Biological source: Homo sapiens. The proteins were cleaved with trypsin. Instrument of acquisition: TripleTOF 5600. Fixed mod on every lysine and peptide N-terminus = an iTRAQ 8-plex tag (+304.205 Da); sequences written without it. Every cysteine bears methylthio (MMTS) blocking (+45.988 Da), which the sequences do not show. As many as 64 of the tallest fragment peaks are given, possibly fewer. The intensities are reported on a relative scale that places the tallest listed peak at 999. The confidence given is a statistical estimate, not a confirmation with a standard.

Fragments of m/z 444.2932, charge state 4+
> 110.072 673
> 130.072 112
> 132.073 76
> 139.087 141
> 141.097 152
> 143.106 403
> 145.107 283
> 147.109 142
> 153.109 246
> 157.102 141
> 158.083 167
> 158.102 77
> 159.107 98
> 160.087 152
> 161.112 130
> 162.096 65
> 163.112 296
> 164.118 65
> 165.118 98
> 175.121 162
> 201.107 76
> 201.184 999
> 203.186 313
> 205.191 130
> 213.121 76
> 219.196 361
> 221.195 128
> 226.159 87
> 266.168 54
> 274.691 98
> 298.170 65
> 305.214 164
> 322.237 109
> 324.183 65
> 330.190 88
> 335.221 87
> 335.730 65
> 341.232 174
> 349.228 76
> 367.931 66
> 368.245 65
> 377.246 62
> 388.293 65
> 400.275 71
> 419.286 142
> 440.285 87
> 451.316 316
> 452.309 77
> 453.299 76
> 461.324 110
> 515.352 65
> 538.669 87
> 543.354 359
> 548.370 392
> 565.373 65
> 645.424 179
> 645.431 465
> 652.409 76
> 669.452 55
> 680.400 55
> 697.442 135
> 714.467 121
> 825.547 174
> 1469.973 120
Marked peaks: 451.316 is y1+ +K | 226.159 is y1++ | 548.370 is y2+ +P | 274.691 is y2++ | 645.424 is y3+ +P | 697.442 is b3+ +RVH | 349.228 is b3++ | 565.373 is b4++ +K | 377.246 is b4+++ | 543.354 is b2-NH3+ | 669.452 is a3+ | 110.072 is immonium H | 305.214 is whole tag
Best match: RVHKPPK
Confidence: 90%
Alternative assignments: n/a
PTMs: only the fixed ones
Calculated mass: 1773.1505 Da
Share of listed intensity explained: 26%
Protein match: Alpha-actinin-4 (ACTN4, O43707)
Position in protein: 340-346